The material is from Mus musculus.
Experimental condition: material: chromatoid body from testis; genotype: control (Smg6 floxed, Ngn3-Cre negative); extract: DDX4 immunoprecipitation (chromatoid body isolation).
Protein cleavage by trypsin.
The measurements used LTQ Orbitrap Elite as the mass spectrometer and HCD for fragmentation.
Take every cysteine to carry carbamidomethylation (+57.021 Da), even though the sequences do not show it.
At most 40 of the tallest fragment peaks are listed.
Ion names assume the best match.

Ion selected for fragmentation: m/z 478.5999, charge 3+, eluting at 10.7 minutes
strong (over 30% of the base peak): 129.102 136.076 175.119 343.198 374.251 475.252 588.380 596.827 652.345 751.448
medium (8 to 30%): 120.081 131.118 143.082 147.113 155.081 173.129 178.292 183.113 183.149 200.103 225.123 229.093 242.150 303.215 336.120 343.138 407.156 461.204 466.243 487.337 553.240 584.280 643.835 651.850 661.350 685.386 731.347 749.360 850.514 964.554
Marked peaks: 175.119 [y1 +R], 303.215 [y2 +K], 374.251 [y3 +A], 487.337 [y4 +I], 588.380 [y5 +T], 751.448 [y6 +Y], 850.514 [y7 +V], 964.554 [y8 +N], 596.827 [y10^2 +NN], 242.150 [b2 +LQ], 584.280 [b5 +NNN], 651.850 [y11-H2O^2], 652.345 [y11-NH3^2], 225.123 [b2-NH3], 229.093 [internal NN], 343.138 [internal NNN], 136.076 [Y immonium]
Top hit: LQNNNVYTIAKR
Confidence: 0.99
Modifications: none | Formula: C62H104N20O19 | Precursor error: -0.6 ppm | Share of listed intensity explained: 54% | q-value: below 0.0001 | Protein match: AP-2 complex subunit beta (Ap2b1, Q9DBG3) | Protein positions: 868-879 | Organism: Mus musculus | Order not fixed by the main ion series: L1-Q2